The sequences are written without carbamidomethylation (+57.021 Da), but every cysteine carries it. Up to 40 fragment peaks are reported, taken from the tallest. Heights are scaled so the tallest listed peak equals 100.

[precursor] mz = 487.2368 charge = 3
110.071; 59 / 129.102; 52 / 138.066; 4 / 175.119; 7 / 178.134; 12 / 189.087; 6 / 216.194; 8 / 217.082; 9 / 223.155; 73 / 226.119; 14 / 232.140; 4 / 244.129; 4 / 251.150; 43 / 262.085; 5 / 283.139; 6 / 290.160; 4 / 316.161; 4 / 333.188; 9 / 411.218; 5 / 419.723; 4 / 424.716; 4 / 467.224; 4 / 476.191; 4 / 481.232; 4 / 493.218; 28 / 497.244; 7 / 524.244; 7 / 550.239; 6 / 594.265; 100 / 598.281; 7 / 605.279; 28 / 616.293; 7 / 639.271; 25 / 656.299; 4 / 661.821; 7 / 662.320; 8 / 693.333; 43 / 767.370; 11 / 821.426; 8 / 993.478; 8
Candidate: HISEGDKVTCTGR, 0.99
Modified residues: only the fixed ones
Chemical formula: C58H98N20O22S
Calculated monoisotopic mass: 1458.6885 Da
Mass error: +0.0 ppm
Bonds covered: 11 of 12
Neutral mass: 1458.689 Da
Cleavage: one end was not made by the enzyme
Residues whose order the peaks leave open: S3-E4
Annotation:
110.071	Imm-H
175.119	y_1
189.087	internal-SE-CO
217.082	internal-SE
223.155	a_2
232.140	y_2
244.129	internal-DK
251.150	b_2
262.085	internal-TC
316.161	y_3-NH3
333.188	y_3
411.218	y_7^2
424.716	b_8-H2O^2
467.224	b_4
476.191	y_4-NH3
481.232	prec-H2O^3
493.218	y_4
497.244	y_9^2
524.244	b_5
594.265	y_5
605.279	y_11^2
639.271	b_6
661.821	y_12^2
662.320	y_12^2 iso1
693.333	y_6
767.370	b_7
821.426	y_7
993.478	y_9

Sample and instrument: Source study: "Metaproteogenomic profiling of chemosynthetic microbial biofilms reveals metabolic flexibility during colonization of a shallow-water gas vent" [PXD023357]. Conditions of this sample: organism: microbial mat metagenome (Epsilon- and Gammaproteobacteria); material: filamentous microbial biofilm; setting: shallow-water marine gas vent, about 3 m depth; extract: total protein, Laemmli buffer and urea, in-gel trypsin digest; method: label-free nanoLC-MS/MS, C18, Q Exactive HF, data-dependent acquisition. Digestion enzyme: trypsin.